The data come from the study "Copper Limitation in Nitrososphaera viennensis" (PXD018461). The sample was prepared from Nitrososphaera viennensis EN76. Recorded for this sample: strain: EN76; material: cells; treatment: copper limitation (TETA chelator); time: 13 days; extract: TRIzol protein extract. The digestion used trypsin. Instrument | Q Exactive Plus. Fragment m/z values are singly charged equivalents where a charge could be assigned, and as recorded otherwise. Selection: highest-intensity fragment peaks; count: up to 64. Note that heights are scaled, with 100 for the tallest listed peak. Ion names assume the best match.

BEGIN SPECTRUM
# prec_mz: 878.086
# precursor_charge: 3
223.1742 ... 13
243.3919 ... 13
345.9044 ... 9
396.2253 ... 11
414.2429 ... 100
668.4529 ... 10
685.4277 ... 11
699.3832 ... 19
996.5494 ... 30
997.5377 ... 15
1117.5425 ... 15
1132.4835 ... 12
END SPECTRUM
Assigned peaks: 414.2429 y(4)+, 699.3832 y(7)+, 996.5494 y(10)+, 1132.4835 b(9)+
Potential peptides:
  EFMHDMDLLFLDEPTVGLDPAAR (possible)
Precursor neutral mass: 2631.236 Da